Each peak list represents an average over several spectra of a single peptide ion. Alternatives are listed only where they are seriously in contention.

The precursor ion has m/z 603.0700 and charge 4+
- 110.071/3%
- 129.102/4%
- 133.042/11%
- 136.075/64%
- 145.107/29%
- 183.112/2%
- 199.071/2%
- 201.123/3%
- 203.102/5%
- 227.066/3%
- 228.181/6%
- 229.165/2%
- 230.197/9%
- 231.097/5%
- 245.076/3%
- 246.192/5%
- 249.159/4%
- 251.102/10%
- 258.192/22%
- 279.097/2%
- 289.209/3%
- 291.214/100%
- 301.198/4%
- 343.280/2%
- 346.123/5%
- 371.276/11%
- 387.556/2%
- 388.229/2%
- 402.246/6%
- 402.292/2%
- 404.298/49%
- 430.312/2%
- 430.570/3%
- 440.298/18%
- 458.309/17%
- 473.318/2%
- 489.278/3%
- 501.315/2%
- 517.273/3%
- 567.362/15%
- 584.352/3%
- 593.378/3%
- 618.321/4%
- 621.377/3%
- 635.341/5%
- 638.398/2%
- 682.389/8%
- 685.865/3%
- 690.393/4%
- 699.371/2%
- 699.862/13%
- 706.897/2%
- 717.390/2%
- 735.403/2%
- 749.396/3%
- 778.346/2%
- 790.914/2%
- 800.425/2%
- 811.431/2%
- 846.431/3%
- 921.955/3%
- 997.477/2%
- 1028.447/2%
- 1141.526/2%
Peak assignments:
mz,ion
291.21,y1 +K[iTRAQ4plex]
404.30,y2 +I
567.36,y3 +Y
682.39,y4 +D
811.43,y5 +E
706.90,y9 2+
258.19,b1 +[iTRAQ4plex]-L
371.28,b2 +I
458.31,b3 +S
621.38,b4 +Y
997.48,b7 +C[Carbamidomethyl]TD
635.34,b8 2+ +K[iTRAQ4plex]
699.86,b9 2+ +E
749.40,b10 2+ +V
921.96,b13 2+ +TED
440.30,b3-H2O
790.91,b11-H2O 2+
230.20,a1
343.28,a2
430.31,a3
593.38,a4
183.11,int IS-H2O
201.12,int IS
203.10,int TE-CO
227.07,int ED-H2O
231.10,int TE
245.08,int ED
251.10,int SY
279.10,int DY
346.12,int TED
388.23,int DK[iTRAQ4plex]
402.25,int K[iTRAQ4plex]E
489.28,int TDK[iTRAQ4plex]
501.32,int K[iTRAQ4plex]EV
517.27,int DK[iTRAQ4plex]E
618.32,int TDK[iTRAQ4plex]E
133.04,C(cam) immonium
136.08,Y immonium
145.11,cleaved tag
Best hit: [iTRAQ4plex]-LISYC[Carbamidomethyl]TDK[iTRAQ4plex]EVTEDYIK[iTRAQ4plex] - firm, 99%
Modified residues: an iTRAQ 4-plex tag on the N-terminus, carbamidomethylation on C5, an iTRAQ 4-plex tag on K8 and an iTRAQ 4-plex tag on K16
Chemical formula: C99[13C]9H173N22[15N]3O34S
Explained intensity: 87%
Backbone bonds with an ion: 13 of 15

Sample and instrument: Taxonomy: Plasmodium falciparum. How were the ions fragmented? By HCD.